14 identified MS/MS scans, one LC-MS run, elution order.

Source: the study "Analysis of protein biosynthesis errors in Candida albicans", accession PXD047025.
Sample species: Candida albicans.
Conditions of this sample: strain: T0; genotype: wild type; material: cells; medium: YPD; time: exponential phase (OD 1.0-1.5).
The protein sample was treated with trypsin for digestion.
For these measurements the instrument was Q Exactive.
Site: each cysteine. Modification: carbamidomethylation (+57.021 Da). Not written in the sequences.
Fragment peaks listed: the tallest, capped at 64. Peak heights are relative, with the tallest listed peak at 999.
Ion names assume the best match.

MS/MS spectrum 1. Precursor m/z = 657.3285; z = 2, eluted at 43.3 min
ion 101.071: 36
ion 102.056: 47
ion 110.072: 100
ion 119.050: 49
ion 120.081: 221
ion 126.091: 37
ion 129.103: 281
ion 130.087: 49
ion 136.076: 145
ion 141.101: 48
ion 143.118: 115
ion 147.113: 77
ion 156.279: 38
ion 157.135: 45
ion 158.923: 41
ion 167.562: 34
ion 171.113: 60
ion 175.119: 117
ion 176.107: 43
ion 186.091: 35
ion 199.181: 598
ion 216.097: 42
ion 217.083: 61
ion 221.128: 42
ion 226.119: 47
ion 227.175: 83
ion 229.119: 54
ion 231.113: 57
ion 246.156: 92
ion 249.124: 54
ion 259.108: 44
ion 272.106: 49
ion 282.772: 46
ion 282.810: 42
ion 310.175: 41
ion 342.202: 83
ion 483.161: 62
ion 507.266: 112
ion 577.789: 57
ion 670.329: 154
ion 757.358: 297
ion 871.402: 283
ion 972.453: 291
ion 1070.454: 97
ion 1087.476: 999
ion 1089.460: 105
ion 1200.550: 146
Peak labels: {"imm F": 120.081, "imm Y": 136.076, "y(1)": 175.119, "a(2)": 199.181, "internal TN": 216.097, "internal DT": 217.083, "b(2)": 227.175, "internal LD": 229.119, "y(2)": 246.156, "b(3)": 342.202, "y(4)": 507.266, "y(5)": 670.329, "y(6)": 757.358, "y(7)": 871.402, "y(8)": 972.453, "y(9)-NH3": 1070.454, "y(9)": 1087.476, "y(10)": 1200.550}
Hits:
  ILDTNSYNFAR: 0.99
Calculated mass: 1312.6412 Da | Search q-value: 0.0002 | From protein: MoaB/Mog domain-containing protein (CAALFM_C603820CA, Q5A8J1) | Precursor neutral mass: 1312.642 Da | Order not shown by the fragments: N8-F9

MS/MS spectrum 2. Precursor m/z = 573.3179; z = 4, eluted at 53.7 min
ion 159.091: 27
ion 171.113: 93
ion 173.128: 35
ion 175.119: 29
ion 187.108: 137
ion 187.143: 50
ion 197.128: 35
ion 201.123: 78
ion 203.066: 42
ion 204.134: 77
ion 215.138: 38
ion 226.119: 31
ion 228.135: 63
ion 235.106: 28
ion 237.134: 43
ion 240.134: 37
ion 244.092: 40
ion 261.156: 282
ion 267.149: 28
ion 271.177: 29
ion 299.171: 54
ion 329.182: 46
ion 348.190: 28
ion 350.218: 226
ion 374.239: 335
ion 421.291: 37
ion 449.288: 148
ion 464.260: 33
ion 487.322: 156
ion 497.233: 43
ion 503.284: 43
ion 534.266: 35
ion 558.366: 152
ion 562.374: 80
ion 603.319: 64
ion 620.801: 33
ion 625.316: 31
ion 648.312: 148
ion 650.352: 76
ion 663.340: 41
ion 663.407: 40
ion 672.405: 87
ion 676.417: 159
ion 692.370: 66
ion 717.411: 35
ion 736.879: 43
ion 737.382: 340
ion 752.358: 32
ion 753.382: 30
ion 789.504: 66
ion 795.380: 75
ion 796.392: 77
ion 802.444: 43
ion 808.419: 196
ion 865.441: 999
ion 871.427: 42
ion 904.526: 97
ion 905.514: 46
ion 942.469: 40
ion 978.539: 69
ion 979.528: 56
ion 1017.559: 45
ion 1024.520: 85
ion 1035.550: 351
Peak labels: {"y(2)-NH3": 187.108, "y(2)": 204.134, "internal IGG": 228.135, "y(3)": 261.156, "internal NAI": 299.171, "b(3)": 350.218, "y(4)": 374.239, "a(4)": 421.291, "b(4)": 449.288, "internal HVIN": 464.260, "y(5)": 487.322, "y(6)": 558.366, "b(5)": 562.374, "y(7)": 672.405, "b(6)": 676.417, "b(7)": 789.504, "b(8)": 904.526, "b(19)-NH3(2+)": 1035.550}
Hits:
  LVHVINIDIKDDNENAIIGGK: 0.99
Calculated mass: 2289.2329 Da | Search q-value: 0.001 | From protein: RNA polymerase II subunit A C-terminal domain phosphatase SSU72 (SSU72, Q59UG2) | Precursor neutral mass: 2289.242 Da | Order not shown by the fragments: L1-H3, I9-E14, G20-K21

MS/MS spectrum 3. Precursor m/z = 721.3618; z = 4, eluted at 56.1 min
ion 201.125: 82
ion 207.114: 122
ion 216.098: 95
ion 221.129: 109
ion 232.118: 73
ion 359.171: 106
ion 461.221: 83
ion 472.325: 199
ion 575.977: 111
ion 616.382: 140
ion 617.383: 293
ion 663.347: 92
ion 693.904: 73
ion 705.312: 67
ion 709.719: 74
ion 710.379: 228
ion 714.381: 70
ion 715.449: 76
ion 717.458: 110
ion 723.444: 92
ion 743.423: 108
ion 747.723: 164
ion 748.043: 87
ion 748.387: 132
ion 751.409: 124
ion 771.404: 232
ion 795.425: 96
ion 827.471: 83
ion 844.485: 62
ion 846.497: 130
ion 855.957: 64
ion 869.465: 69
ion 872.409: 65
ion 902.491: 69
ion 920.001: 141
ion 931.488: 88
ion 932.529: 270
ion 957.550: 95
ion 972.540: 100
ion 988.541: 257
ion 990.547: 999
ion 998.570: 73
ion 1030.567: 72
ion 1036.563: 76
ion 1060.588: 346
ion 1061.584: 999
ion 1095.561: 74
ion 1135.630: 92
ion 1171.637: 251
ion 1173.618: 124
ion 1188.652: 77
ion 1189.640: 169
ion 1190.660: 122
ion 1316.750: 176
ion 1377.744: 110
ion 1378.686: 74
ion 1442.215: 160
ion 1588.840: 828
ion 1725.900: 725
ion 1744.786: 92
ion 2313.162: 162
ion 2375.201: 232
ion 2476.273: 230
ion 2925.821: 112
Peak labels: {"b(2)": 216.098, "y(4)": 472.325, "y(15)(3+)": 575.977, "y(12)-NH3(2+)": 714.381, "y(13)(2+)": 751.409, "y(16)(2+)": 920.001, "y(19)(2+)": 1095.561, "y(11)": 1316.750, "y(14)": 1588.840, "y(15)": 1725.900}
Hits:
  SQKYADGFM[+15.9949]IHSGQPTRDFIDIAIR: 0.90
Calculated mass: 2881.4181 Da | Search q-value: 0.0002 | From protein: Small ribosomal subunit protein uS3 (RPS3, A0A1D8PSV5) | Precursor neutral mass: 2881.418 Da | Order not shown by the fragments: S1-Q2, K3-D6, G7-M9, G13-Q14, P15-D21, I22-R25

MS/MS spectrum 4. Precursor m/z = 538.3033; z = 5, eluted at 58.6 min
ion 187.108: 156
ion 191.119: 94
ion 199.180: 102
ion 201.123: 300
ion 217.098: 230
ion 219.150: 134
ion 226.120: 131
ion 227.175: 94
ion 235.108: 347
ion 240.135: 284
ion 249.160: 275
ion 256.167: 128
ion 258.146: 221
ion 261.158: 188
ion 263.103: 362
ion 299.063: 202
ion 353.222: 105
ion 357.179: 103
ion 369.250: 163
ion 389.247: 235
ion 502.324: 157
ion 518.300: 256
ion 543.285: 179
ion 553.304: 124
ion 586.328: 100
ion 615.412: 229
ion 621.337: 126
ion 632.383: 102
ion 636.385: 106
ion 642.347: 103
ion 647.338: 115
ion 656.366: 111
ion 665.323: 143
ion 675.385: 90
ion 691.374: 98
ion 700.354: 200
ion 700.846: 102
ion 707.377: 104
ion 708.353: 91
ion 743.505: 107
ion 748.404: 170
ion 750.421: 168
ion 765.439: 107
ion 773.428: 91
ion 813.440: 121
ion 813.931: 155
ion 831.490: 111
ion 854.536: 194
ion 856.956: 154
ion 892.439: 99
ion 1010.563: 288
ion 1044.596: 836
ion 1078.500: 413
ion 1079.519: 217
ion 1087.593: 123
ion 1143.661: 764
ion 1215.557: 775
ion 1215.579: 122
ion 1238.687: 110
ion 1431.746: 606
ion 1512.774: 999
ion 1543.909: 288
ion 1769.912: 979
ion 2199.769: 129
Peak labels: {"a(2)": 249.160, "y(2)-H2O": 258.146, "internal LEN": 357.179, "y(3)": 389.247, "y(4)": 502.324, "b(10)-NH3(2+)": 586.328, "y(5)": 615.412, "b(5)": 621.337, "b(12)-H2O(2+)": 707.377, "y(6)": 743.505, "y(13)(2+)": 750.421, "b(14)-H2O(2+)": 813.440, "b(14)-NH3(2+)": 813.931, "y(7)-H2O": 854.536, "y(9)": 1044.596, "y(10)": 1143.661, "b(12)": 1431.746}
Hits:
  LYDKTKPQTLENLVGDEKLILEK: 0.90
Calculated mass: 2686.4793 Da | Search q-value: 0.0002 | From protein: Uncharacterized protein (CAALFM_C500160WA, A0A1D8PMU3) | Precursor neutral mass: 2686.480 Da | Order not shown by the fragments: L1-T5, K6-L10, E11-N12, G15-E17, L21-K23

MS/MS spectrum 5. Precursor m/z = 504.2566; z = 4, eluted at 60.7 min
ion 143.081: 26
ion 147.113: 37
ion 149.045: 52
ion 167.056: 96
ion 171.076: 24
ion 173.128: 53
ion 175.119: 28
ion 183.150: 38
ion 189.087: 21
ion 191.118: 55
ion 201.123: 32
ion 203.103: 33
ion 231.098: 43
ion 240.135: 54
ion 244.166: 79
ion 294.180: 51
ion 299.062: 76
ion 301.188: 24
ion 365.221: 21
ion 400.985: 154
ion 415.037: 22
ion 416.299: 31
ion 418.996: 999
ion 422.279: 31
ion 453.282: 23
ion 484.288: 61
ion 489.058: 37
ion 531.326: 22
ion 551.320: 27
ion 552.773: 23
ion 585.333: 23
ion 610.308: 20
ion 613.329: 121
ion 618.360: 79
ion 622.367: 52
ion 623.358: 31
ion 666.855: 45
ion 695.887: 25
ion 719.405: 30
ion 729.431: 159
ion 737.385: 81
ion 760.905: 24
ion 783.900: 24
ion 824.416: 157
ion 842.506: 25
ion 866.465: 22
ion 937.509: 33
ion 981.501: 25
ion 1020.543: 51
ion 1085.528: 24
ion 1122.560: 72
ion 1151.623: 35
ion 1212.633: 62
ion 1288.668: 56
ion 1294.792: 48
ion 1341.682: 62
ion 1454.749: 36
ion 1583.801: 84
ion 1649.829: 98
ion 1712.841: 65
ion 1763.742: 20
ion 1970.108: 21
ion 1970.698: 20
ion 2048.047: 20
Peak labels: {"y(1)": 147.113, "a(2)": 173.128, "b(2)": 201.123, "y(2)": 294.180, "y(3)": 422.279, "y(4)": 551.320, "y(6)": 737.385, "y(13)-NH3(2+)": 783.900, "y(7)": 824.416, "y(8)": 937.509, "y(9)-CH4SO": 1020.543, "y(10)": 1212.633, "y(11)": 1341.682, "y(12)": 1454.749, "y(13)": 1583.801, "y(14)": 1712.841}
Hits:
  LSTEEIEKM[+15.9949]ISDAEKFK: 0.99
Calculated mass: 2012.9976 Da | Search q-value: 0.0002 | From protein: Hsp70 chaperone Ssb (SSB1, Q5A397) | Precursor neutral mass: 2012.997 Da | Order not shown by the fragments: L1-S2, K8-M9, D12-A13

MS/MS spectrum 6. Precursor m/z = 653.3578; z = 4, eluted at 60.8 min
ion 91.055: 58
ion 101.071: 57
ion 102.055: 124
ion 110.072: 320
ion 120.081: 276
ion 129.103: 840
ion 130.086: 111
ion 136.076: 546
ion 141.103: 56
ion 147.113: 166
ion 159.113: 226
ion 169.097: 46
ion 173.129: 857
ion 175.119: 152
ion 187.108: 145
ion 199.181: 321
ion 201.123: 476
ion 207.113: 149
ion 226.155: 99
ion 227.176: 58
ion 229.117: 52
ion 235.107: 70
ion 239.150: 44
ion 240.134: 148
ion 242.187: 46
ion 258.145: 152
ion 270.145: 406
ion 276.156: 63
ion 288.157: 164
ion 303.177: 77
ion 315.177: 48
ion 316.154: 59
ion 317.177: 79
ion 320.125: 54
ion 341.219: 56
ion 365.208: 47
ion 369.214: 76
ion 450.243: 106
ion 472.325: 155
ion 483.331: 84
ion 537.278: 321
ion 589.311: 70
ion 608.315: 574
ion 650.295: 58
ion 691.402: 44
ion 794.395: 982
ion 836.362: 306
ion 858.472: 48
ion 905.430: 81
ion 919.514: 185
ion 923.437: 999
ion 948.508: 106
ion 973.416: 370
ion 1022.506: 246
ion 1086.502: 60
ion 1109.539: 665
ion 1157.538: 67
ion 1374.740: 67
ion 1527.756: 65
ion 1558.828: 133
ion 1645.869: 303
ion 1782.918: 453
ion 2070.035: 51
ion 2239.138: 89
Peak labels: {"imm Q": 101.071, "imm E": 102.055, "imm H": 110.072, "imm F": 120.081, "y(1)-H2O": 129.103, "y(1)-NH3": 130.086, "y(1)": 147.113, "a(2)": 199.181, "b(2)": 227.176, "y(2)-H2O": 258.145, "y(2)": 276.156, "b(4)": 483.331, "y(6)": 650.295, "y(8)": 836.362, "y(9)": 973.416, "y(10)": 1086.502, "y(11)": 1157.538, "y(15)": 1527.756, "y(21)-NH3": 2239.138}
Hits:
  LLKQPKFDLGSLLALHGEGSTEEK: 0.90
Calculated mass: 2609.4065 Da | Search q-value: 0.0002 | From protein: Small ribosomal subunit protein eS1 (RPS1, P40910) | Precursor neutral mass: 2609.402 Da | Order not shown by the fragments: K3-Q4, P5-L9, G10-L13, G17-E18, G19-E22

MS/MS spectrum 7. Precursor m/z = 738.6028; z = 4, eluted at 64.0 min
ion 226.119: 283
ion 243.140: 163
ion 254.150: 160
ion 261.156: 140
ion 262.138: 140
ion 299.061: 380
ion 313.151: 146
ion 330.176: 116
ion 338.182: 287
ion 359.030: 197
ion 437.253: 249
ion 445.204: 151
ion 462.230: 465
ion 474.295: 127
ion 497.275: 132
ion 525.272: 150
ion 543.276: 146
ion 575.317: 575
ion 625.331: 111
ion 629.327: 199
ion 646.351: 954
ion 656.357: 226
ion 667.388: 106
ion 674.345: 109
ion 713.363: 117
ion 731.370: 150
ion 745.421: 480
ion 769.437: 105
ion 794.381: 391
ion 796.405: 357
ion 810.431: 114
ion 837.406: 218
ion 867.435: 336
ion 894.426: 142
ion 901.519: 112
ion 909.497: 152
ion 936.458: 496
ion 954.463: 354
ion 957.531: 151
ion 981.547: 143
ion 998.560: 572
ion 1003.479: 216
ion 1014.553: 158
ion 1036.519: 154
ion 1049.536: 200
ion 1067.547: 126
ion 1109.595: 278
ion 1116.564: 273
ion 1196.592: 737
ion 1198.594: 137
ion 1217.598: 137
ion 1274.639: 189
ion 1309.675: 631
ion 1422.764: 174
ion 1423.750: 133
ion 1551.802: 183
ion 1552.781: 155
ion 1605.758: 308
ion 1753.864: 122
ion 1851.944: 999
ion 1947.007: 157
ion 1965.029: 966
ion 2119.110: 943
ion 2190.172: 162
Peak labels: {"y(2)": 262.138, "y(4)": 474.295, "y(11)-NH3(2+)": 629.327, "b(7)": 794.381, "b(9)": 1036.519, "y(11)": 1274.639, "y(14)": 1605.758}
Hits:
  FGDKFQAIEYFSEDNNTDDKIVIDK: 0.90
Calculated mass: 2950.3872 Da | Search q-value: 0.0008 | From protein: Flavohemoprotein (YHB1, Q59MV9) | Precursor neutral mass: 2950.382 Da | Order not shown by the fragments: F1-A7, I8-E9, Y10-F11, S12-D14, N15-I21, V22-I23, D24-K25

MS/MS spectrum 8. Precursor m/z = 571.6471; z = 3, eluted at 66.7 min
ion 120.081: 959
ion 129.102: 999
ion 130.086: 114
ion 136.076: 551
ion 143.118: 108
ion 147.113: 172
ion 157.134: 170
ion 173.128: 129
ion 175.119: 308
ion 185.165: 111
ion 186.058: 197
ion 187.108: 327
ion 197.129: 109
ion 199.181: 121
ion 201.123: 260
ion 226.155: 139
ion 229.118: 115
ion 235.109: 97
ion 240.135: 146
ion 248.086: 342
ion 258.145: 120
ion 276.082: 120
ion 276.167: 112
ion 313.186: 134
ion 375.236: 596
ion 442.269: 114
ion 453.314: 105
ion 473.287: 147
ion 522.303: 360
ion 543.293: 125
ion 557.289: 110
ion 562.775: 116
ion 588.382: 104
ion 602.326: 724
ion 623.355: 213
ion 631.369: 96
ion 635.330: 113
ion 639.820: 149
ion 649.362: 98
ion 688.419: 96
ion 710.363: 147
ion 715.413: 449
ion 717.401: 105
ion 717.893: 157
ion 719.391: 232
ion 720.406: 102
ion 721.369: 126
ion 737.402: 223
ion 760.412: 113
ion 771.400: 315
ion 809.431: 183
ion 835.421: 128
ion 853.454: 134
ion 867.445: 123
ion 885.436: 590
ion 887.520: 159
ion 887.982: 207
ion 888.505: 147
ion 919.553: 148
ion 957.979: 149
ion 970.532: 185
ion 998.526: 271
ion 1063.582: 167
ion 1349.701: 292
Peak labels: {"y(1)": 175.119, "y(4)": 473.287, "b(5)": 543.293, "y(5)": 602.326, "y(6)": 715.413, "b(7)": 771.400, "b(8)-H2O": 867.445, "b(8)": 885.436, "a(9)": 970.532, "b(9)": 998.526}
Hits:
  SRGEIIDNLIEGLQR: 0.99
Calculated mass: 1711.9217 Da | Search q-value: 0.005 | From protein: glutamine--fructose-6-phosphate transaminase (isomerizing) (GFA1, A0A8H6C470) | Precursor neutral mass: 1711.919 Da | Order not shown by the fragments: S1-I5, I6-D7, G12-Q14

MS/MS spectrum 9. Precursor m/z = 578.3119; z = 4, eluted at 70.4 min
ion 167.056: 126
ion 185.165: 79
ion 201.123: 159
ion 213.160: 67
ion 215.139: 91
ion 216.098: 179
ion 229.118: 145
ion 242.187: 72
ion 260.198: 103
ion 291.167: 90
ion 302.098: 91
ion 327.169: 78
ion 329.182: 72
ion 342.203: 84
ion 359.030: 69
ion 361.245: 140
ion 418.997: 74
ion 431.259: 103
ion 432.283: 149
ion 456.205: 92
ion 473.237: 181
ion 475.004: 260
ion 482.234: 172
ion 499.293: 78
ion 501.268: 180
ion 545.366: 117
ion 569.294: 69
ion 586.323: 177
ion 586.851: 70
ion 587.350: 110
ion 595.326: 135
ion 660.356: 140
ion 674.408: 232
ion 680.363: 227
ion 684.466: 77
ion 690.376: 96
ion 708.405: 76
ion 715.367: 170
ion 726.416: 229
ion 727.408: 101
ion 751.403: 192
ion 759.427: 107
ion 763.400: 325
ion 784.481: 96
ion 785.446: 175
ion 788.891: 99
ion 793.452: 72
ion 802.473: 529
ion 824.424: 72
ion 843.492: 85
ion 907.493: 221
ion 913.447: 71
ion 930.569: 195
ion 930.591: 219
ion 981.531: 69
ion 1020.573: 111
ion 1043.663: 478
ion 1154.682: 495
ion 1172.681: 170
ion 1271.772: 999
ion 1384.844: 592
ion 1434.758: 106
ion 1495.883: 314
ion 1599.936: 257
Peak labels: {"b(2)": 242.187, "y(12)-H2O(2+)": 680.363, "y(6)": 751.403, "b(7)": 763.400, "y(8)-CH4SO": 843.492, "y(8)": 907.493, "y(9)": 1020.573, "y(13)": 1434.758}
Hits:
  KITGFTDIGEDILGVTDIM[+15.9949]KK: 0.90
Calculated mass: 2309.2189 Da | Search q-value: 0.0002 | From protein: Glyoxalase 3 (GLX3, Q5AF03) | Precursor neutral mass: 2309.218 Da | Order not shown by the fragments: K1-I2, T3-D7, G9-I12, G14-V15, T16-K21

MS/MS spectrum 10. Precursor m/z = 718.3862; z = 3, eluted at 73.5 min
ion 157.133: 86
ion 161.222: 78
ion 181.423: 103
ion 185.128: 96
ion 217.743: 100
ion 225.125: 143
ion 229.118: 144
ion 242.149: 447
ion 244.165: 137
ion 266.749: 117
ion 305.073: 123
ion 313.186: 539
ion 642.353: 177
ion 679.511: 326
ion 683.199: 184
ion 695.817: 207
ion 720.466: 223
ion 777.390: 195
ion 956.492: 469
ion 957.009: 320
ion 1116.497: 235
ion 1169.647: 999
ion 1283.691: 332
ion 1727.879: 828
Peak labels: {"internal AI-CO": 157.133, "internal AI": 185.128, "b(2)-NH3": 225.125, "internal DL": 229.118, "b(2)": 242.149, "b(3)": 313.186, "y(11)(2+)": 642.353, "y(17)(2+)": 956.492, "y(10)": 1169.647, "y(11)": 1283.691, "y(15)": 1727.879}
Hits:
  IQAILESDNPEEALRDLVK: 0.90
Calculated mass: 2152.1376 Da | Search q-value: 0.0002 | From protein: Uncharacterized protein (CAALFM_C207000WA, A0A1D8PHS4) | Precursor neutral mass: 2152.137 Da | Order not shown by the fragments: I1-Q2, L5-D8, P10-K19

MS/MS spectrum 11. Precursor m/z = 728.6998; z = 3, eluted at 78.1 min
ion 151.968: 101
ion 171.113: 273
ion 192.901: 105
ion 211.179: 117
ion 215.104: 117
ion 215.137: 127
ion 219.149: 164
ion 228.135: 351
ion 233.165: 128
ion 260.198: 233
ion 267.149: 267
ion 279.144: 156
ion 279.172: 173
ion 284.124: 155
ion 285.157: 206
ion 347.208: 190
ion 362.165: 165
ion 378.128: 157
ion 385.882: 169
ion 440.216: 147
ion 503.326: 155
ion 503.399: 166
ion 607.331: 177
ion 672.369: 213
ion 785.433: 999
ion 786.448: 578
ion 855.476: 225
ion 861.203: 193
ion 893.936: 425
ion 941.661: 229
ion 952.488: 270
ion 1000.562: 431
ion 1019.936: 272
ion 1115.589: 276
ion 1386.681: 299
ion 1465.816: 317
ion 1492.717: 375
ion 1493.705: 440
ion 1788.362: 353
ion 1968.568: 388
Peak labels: {"b(2)": 171.113, "b(3)": 228.135, "y(2)": 260.198, "b(4)-H2O": 267.149, "internal PAD": 284.124, "b(4)": 285.157, "internal FDD": 378.128, "y(7)": 785.433, "y(15)(2+)": 893.936, "y(9)": 1000.562, "y(10)": 1115.589, "y(13)": 1492.717}
Hits:
  GIGGIFFDDFDSKPADEILK: 0.90
Calculated mass: 2183.0787 Da | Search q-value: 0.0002 | From protein: coproporphyrinogen oxidase (HEM13, Q59MR4) | Precursor neutral mass: 2183.078 Da | Order not shown by the fragments: G1-I2, D8-F10, S12-K13, P14-I18, L19-K20

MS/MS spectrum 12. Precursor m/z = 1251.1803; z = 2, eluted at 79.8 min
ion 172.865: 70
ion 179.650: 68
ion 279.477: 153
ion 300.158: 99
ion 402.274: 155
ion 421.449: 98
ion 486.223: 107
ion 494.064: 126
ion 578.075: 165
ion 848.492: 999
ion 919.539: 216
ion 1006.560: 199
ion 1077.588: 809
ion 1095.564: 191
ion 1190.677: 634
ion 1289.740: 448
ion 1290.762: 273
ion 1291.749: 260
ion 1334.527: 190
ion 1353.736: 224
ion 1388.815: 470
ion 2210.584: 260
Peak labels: {"internal LEG": 300.158, "y(4)": 402.274, "y(8)": 848.492, "y(9)": 919.539, "y(10)": 1006.560, "y(11)": 1077.588, "y(12)": 1190.677, "y(13)": 1289.740, "y(14)": 1388.815}
Hits:
  ALLEGADENTVVVIASAPSVYAAIK: 0.90
Calculated mass: 2500.3425 Da | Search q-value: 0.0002 | From protein: Protein-lysine N-methyltransferase EFM5 (EFM5, Q5A653) | Precursor neutral mass: 2500.346 Da | Order not shown by the fragments: A1-V11, P18-Y21, A22-K25

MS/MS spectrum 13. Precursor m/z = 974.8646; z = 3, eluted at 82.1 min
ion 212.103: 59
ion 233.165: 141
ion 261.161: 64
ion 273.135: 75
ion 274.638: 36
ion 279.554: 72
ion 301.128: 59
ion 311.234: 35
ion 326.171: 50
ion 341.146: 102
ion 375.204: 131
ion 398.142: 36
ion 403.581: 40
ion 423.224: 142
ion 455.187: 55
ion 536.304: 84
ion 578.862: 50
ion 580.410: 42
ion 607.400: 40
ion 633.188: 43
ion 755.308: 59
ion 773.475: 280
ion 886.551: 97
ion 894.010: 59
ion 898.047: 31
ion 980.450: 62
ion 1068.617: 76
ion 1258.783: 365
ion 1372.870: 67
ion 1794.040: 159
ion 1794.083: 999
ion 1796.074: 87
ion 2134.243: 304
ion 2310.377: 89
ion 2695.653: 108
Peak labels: {"internal NP": 212.103, "a(2)": 233.165, "b(2)": 261.161, "internal NW-CO": 273.135, "internal NW": 301.128, "internal PLD": 326.171, "internal PNE": 341.146, "b(3)": 375.204, "internal PPLD": 423.224, "internal NPNE": 455.187, "y(7)": 773.475, "y(11)": 1258.783, "y(16)": 1794.083, "y(19)": 2134.243}
Hits:
  FINWNNPNEPPLDLPFKLPTTTIIK: 0.90
Calculated mass: 2921.5691 Da | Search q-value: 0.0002 | From protein: Genetic interactor of prohibitin 7, mitochondrial (CAALFM_C703880CA, A0A1D8PRH4) | Precursor neutral mass: 2921.572 Da | Order not shown by the fragments: F1-I2, W4-N6, P7-E9, P10-L14, P15-L18, P19-K25

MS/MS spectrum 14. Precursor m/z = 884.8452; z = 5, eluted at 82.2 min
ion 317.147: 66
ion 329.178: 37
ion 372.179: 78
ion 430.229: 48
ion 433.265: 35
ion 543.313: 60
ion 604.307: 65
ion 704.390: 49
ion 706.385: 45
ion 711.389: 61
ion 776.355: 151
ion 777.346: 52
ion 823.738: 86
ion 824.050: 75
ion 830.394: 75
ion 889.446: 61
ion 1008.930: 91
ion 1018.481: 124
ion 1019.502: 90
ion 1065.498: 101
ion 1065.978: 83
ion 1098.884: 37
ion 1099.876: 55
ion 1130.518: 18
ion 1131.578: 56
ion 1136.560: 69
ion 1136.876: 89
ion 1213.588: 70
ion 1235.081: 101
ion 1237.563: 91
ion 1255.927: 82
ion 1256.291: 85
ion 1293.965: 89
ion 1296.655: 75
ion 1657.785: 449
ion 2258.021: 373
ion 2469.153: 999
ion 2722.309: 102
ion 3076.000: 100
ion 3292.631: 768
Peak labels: {"b(3)": 317.147, "internal LEE": 372.179, "b(4)": 430.229, "b(5)": 543.313, "y(17)(2+)": 1065.498, "y(28)(3+)": 1136.560, "y(20)(2+)": 1235.081, "y(13)": 1657.785, "y(20)": 2469.153, "y(27)": 3292.631}
Hits:
  TSQLLLEEVDPEIKDKIPIEIDEDVREWEYGEYEGLK: 0.90
Calculated mass: 4419.1897 Da | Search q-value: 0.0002 | From protein: Sedoheptulose-bisphosphatase (CAALFM_C207420WA, A0A1D8PHW0) | Precursor neutral mass: 4419.190 Da | Order not shown by the fragments: T1-Q3, L6-V9, P11-I17, P18-E20, I21-D24, V25-K37